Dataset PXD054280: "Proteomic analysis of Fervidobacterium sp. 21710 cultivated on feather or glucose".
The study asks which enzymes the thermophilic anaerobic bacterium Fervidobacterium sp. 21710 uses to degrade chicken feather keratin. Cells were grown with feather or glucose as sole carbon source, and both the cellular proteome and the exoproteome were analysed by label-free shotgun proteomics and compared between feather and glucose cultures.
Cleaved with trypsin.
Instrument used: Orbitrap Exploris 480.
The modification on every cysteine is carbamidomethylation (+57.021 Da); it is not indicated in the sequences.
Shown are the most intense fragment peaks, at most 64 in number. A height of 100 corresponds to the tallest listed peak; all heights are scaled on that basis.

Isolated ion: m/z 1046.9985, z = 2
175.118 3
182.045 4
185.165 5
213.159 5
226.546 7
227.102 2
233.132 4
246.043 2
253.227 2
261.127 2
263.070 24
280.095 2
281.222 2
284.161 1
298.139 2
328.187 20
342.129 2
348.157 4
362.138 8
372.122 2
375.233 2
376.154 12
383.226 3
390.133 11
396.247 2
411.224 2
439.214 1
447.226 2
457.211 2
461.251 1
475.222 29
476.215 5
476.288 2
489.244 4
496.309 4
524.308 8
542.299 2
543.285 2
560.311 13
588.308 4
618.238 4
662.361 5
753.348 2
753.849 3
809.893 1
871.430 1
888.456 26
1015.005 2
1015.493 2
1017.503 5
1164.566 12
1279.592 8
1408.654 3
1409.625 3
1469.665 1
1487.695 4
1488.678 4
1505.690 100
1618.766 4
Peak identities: 175.12 y(1); 185.17 a(2); 213.16 b(2); 227.10 internal PE; 233.13 internal M(+15.99)I-CO; 261.13 internal M(+15.99)I; 263.07 internal DM(+15.99); 328.19 b(3); 342.13 internal PED; 362.14 internal VDM(+15.99); 375.23 y(3); 376.15 internal DM(+15.99)I; 411.22 b(4)-CH4SO; 447.23 a(4); 457.21 b(4)-H2O; 475.22 b(4); 476.29 y(4); 524.31 b(5)-CH4SO; 560.31 a(5); 588.31 b(5); 618.24 internal PEDFE; 662.36 y(5); 753.35 y(12) 2+; 753.85 y(12) 2+ M+1; 809.89 y(13) 2+; 871.43 y(7)-NH3; 888.46 y(7); 1017.50 y(8); 1164.57 y(9); 1279.59 y(10); 1408.65 y(11); 1487.70 y(12)-H2O; 1488.68 y(12)-NH3; 1505.69 y(12); 1618.77 y(13)
Putative peptide: LVDM(+15.99)IPEDFEPEWTSLR 99%
PTMs: oxidation on M4
Molecular formula: C94H141N21O31S
Intensity explained: 83%
Cleavages seen: 13 of 16
Protein: EF-hand domain-containing protein (ENT78_06540, A0A7V4NFN0)
Residues the ladder does not order: L1-V2, P11-E12, S15-L16